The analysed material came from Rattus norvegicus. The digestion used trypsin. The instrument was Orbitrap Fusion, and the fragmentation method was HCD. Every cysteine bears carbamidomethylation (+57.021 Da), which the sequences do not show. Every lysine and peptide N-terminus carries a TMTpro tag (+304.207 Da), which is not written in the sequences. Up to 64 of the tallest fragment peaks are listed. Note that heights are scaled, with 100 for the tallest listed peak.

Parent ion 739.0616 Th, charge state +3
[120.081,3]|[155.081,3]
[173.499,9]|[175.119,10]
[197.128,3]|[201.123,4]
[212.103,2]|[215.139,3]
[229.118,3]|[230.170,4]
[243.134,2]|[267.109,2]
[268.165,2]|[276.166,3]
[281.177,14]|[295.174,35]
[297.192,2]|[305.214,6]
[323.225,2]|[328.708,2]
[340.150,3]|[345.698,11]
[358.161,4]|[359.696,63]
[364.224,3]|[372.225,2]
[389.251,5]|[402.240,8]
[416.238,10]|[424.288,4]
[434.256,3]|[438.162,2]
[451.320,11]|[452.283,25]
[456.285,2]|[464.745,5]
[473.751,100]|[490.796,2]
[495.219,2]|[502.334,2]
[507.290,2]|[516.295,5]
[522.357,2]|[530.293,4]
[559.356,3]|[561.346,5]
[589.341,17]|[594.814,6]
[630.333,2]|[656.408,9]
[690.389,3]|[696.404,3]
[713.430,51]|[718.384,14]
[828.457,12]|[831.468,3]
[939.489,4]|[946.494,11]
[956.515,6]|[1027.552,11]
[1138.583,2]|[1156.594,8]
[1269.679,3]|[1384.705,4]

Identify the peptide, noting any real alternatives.
1) FHEIDIEAQDGPGLLTR: 99%

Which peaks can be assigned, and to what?
175.12 is y1+ +R, 276.17 is y2+ +T, 389.25 is y3+ +L, 502.33 is y4+ +L, 559.36 is y5+ +G, 656.41 is y6+ +P, 328.71 is y6++, 713.43 is y7+ +G, 828.46 is y8+ +D, 956.52 is y9+ +Q, 1027.55 is y10+ +A, 1156.59 is y11+ +E, 1269.68 is y12+ +I, 1384.71 is y13+ +D, 452.28 is b1+ +F, 589.34 is b2+ +H, 295.17 is b2++, 718.38 is b3+ +E, 359.70 is b3++, 831.47 is b4+ +I, 416.24 is b4++, 946.49 is b5+ +D, 473.75 is b5++, 530.29 is b6++ +I, 594.81 is b7++ +E, 630.33 is b8++ +A, 372.23 is y3-NH3+, 696.40 is y7-NH3+, 939.49 is y9-NH3+, 1138.58 is y11-H2O+, 464.75 is b5-H2O++, 424.29 is a1+, 561.35 is a2+, 690.39 is a3+, 155.08 is internal GP, 197.13 is internal LT-H2O, 201.12 is internal ID-CO, 212.10 is internal GPG, 215.14 is internal LT, 229.12 is internal ID, 243.13 is internal EI, 267.11 is internal HE, 268.17 is internal PGL, 340.15 is internal EID-H2O, 358.16 is internal EID, 495.22 is internal HEID, 120.08 is imm. F, 305.21 is cleaved tag

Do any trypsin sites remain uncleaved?
No, none.

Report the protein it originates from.
Protocadherin gamma a2 (Pcdhga2, A0A9K3Y704), residues 314 to 330.